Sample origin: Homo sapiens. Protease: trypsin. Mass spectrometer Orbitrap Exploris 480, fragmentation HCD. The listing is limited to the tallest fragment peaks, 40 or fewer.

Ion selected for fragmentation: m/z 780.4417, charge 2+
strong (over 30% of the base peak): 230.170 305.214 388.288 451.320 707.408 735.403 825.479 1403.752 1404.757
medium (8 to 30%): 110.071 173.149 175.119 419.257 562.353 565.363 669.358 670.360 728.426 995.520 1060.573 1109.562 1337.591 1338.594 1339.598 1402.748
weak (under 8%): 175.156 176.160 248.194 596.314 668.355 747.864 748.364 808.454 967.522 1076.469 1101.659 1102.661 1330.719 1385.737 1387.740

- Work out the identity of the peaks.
  825.479 -> y4; 735.403 -> b3; 305.214 -> whole tag; 451.320 -> y1; 707.408 -> a3; 565.363 -> y2; 728.426 -> y3; 1109.562 -> b6; 995.520 -> b5; 967.522 -> a5; 808.454 -> y4-NH3

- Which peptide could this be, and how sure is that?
  (ac)-MEK(tmtpro)PYNK(tmtpro) 95%

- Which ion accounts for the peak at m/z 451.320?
  m/z 451.320, ion y1, the last residue (K), charge 1+.

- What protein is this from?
  Transcription elongation factor A protein-like 3 (TCEAL3, Q969E4), residues 1 to 7 (not unique: other genes encoding it, 1).

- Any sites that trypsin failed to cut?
  Count: 0.

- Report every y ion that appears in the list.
  y1, y2, y3 and y4.